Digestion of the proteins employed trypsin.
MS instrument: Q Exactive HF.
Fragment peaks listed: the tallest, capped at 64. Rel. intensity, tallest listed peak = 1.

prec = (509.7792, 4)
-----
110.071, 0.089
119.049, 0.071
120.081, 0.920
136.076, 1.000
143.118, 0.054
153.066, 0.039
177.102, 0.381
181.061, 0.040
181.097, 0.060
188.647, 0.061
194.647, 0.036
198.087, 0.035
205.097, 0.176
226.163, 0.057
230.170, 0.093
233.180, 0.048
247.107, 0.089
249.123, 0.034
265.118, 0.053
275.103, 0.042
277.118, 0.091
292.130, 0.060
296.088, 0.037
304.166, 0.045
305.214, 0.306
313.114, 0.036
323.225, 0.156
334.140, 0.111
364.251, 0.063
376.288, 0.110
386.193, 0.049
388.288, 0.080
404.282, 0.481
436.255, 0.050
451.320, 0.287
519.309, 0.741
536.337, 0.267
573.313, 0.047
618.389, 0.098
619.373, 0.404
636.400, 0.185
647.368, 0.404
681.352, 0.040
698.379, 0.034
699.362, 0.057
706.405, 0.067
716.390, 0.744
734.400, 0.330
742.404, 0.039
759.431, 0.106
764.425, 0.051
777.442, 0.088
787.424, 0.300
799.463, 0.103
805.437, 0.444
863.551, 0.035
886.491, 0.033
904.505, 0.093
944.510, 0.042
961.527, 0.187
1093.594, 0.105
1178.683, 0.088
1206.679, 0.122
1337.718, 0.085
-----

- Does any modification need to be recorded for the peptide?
  Yes, report a TMTpro tag on the N-terminus and a TMTpro tag on K13.

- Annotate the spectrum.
  451.32 = y1, 226.16 = y1²⁺, 636.40 = y3, 799.46 = y4, 404.28 = b1, 519.31 = b2, 647.37 = b3, 734.40 = b4, 805.44 = b5, 904.51 = b6, 961.53 = b7, 618.39 = y3-H2O, 716.39 = b4-H2O, 787.42 = b5-H2O, 886.49 = b6-H2O, 376.29 = a1, 619.37 = a3, 706.41 = a4, 777.44 = a5, 177.10 = internal GF-CO, 205.10 = internal GF, 249.12 = internal FE-CO, 277.12 = internal FE, 292.13 = internal YQ, 304.17 = internal VGF, 334.14 = internal GFE, 120.08 = immonium F, 136.08 = immonium Y, 305.21 = whole tag

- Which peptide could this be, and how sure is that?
  (tmtpro)-VDQSAVGFEYQGK(tmtpro)
Conf.: 0.99

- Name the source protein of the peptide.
  Src substrate cortactin (Cttn, Q66HL2), residues 132 to 144; it is shared, with other genes numbering 1.